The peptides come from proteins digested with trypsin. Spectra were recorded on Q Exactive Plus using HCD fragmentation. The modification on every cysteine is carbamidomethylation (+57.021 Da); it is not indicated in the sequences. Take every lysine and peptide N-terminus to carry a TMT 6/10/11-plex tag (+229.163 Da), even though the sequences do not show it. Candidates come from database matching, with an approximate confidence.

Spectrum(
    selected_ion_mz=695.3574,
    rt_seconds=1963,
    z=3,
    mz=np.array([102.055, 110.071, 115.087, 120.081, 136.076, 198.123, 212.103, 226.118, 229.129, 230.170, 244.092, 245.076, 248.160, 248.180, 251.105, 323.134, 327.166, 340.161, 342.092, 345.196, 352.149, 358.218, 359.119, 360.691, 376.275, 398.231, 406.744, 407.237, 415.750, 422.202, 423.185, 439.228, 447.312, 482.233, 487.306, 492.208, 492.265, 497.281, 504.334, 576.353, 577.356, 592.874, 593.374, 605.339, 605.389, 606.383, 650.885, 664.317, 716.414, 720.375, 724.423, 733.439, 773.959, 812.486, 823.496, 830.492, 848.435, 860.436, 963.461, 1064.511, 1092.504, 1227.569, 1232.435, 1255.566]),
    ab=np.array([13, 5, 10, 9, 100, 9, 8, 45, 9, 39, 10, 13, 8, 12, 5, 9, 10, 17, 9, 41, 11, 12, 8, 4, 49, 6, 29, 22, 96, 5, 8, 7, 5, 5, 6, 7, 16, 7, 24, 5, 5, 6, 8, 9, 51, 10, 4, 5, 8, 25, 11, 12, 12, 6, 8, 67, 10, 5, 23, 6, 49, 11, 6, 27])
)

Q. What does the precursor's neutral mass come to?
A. Using (m/z − 1.00728) × 3, the mass is 2083.050 Da.

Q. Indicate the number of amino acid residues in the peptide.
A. Length: 13 residues.

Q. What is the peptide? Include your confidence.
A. NFIDQDEYPQTQK, 90%

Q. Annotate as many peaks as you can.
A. 102.055 Imm-E; 120.081 Imm-F; 136.076 Imm-Y; 198.123 internal-PQ-CO; 226.118 internal-PQ; 230.170 tag ion; 244.092 internal-DQ; 245.076 internal-DE; 327.166 internal-PQT; 358.218 y4-H2O++; 359.119 internal-DQD; 376.275 y1; 406.744 y5-H2O++; 407.237 y5-NH3++; 415.750 y5++; 487.306 y2-NH3; 497.281 y6++; 504.334 y2; 716.414 y4-NH3; 733.439 y4; 812.486 y5-H2O; 830.492 y5

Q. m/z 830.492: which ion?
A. The ion y5 accounts for m/z 830.492: the last 5 residues (PQTQK), charge 1+.